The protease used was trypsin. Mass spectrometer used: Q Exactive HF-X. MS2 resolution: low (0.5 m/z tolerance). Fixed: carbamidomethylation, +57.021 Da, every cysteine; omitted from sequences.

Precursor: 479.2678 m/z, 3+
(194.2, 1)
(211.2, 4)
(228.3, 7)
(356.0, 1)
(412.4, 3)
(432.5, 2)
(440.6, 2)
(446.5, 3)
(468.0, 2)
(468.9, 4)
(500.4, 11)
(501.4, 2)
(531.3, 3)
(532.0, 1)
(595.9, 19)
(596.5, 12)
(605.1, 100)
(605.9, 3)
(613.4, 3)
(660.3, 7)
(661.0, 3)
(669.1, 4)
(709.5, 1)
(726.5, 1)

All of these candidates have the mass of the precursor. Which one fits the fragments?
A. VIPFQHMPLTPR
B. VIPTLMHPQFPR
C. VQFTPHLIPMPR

C, that is, VQFTPHLIPMPR.

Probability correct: 99%
Peak labels: {"y10^2": 605.1, "y10-H2O^2": 595.9, "y5-NH3 or y10-NH3^2": 596.5, "y4": 500.4, "b2": 228.3, "y11^2": 669.1, "b2-NH3": 211.2, "b8^2": 468.9, "b7^2": 412.4, "y11^3": 446.5, "y5": 613.4, "y9^2": 531.3, "y7^2": 432.5, "y4 13C": 501.4, "y6": 726.5}